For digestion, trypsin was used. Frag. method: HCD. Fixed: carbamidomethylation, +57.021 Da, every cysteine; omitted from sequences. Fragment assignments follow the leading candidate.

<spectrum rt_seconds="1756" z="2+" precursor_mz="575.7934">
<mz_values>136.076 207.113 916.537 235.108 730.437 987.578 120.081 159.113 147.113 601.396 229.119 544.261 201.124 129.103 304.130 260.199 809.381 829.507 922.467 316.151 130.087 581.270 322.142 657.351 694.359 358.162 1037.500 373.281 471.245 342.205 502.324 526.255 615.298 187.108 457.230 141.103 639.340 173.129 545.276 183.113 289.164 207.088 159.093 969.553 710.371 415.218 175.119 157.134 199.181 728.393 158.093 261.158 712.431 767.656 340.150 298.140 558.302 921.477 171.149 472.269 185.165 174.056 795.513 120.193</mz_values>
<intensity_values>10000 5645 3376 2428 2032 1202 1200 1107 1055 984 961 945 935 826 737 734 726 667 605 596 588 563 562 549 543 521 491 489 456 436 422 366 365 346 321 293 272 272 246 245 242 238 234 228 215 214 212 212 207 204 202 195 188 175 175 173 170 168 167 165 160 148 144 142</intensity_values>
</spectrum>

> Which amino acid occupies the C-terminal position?
The residue is arginine (R).

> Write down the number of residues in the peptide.
The peptide has 9 residues.

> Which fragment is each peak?
175.119 y_1 +R; 289.164 y_2 +N; 581.270 y_4 +YE; 694.359 y_5 +L; 809.381 y_6 +D; 922.467 y_7 +L; 1037.500 y_8 +D; 229.119 b_2 +LD; 342.205 b_3 +L; 457.230 b_4 +D; 158.093 y_1-NH3; 201.124 a_2; 136.076 Y immonium

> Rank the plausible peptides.
LDLDLYENR (near certain, 99%)
Probably co-isolated: YASVEVEIIK, charge 2, m/z 575.82; its peaks: 147.113 y_1; 235.108 b_2; 260.199 y_2; 322.142 b_3; 373.281 y_3; 502.324 y_4; 601.396 y_5; 730.437 y_6; 829.507 y_7; 916.537 y_8; 987.578 y_9